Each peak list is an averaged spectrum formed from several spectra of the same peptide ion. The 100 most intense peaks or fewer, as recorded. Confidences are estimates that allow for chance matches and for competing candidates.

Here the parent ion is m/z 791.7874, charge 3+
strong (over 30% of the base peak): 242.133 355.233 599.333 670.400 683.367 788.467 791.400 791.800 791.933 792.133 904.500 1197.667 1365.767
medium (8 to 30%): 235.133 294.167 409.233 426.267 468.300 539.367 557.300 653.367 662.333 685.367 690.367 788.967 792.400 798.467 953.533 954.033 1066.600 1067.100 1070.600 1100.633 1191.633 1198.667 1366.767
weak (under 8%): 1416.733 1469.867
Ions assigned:
791.800  p+++
792.133  p+++ iso1
599.333  y11++
788.467  y15++
1365.767  y13+
683.367  y13++
904.500  y8+
1197.667  y11+
355.233  b3+
670.400  b6+
798.467  b7+
1100.633  y10+
1366.767  y13+ iso1
1198.667  y11+ iso1
788.967  y15++ iso1
953.533  y18++
539.367  b5+
954.033  y18++ iso1
426.267  int. QLIA
1066.600  y20++
468.300  b4+
1067.100  y20++ iso1
653.367  b6-NH3+
1469.867  b14+
Top hit: IQLIAMQPIPAPPVPHPVLADR [probable, 90%]
Formula: C110H181N29O27S | Calculated mass: 2372.3402 Da | Cleavages seen: 10 of 21 | Residues whose order the peaks leave open: I1-Q2, P8-I9, P10-A11, P13-V14, P15-R22

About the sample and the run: The sample analysed here came from Rattus norvegicus. Fragmentation by CID.